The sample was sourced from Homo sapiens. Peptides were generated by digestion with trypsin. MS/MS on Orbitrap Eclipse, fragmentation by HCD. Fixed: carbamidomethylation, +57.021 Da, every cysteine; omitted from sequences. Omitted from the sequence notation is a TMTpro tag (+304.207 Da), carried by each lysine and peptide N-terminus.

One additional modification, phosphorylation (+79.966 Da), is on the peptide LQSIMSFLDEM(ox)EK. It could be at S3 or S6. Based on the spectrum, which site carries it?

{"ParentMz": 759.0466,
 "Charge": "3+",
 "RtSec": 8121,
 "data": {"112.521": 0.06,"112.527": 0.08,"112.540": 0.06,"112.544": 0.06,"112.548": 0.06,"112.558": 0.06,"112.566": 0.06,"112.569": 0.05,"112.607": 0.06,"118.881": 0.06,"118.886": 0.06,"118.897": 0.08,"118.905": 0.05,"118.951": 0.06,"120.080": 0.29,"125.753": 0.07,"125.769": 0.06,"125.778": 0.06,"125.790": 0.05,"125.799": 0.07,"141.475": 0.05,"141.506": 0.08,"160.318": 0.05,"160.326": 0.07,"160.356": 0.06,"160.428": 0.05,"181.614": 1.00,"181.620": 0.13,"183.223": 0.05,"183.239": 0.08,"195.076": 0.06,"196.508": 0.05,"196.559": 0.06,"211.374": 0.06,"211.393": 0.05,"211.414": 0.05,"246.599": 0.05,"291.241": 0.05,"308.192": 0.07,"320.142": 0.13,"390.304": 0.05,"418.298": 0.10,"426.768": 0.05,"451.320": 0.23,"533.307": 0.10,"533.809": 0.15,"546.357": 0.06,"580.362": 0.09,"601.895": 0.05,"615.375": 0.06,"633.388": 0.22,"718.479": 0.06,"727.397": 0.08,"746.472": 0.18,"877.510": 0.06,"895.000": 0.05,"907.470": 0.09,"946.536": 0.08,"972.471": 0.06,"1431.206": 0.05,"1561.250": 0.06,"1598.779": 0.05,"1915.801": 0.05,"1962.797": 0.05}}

Putting the modification on S6 matches b3 at 633.388, b4 at 746.472 and b5 at 877.510; putting it on S3 does not. The peptide is LQSIMS(ph)FLDEM(ox)EK; the site is S6.

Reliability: secure
Marked peaks:
y1 451.320
y2 580.362
y3 727.397
b1 418.298
b2 546.357
b3 633.388
b4 746.472
b5 877.510
y5-CH4SO 907.470
b3-H2O 615.375
b6-H3PO4 946.536
a1 390.304
a4 718.479
imm. F 120.080